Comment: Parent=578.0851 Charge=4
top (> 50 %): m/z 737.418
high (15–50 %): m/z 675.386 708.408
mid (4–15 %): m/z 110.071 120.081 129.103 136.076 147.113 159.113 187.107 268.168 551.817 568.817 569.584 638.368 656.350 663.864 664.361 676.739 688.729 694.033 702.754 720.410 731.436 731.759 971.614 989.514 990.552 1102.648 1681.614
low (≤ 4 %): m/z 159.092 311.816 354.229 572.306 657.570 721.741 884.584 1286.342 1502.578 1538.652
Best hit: VSVTTRLLISHLSGIRHYEK - 0.90
Modifications: none
Elemental formula: C103H173N31O29
Calculated monoisotopic mass: 2308.3015 Da
Bond coverage: 5 of 19
Protein match: Serine beta-lactamase-like protein LACTB, mitochondrial (LACTB, P83111)
Observed mass: 2308.311 Da
Stretches of unproven order: T4-L12, S13-E19
Ions assigned: 737.418 = y19^3, 708.408 = y18^3, 675.386 = y17^3, 159.113 = a2, 989.514 = y8, 147.113 = y1, 187.107 = b2, 110.071 = Imm-H, 136.076 = Imm-Y, 129.103 = y1-H2O, 268.168 = b3-H2O, 721.741 = b19^3

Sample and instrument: The biological source of the sample is Homo sapiens. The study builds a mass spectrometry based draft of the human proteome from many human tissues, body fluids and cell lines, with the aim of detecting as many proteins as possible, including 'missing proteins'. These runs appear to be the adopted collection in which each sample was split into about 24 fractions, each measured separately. Enzymatic digestion was performed using trypsin. MS2 fragmentation method: HCD.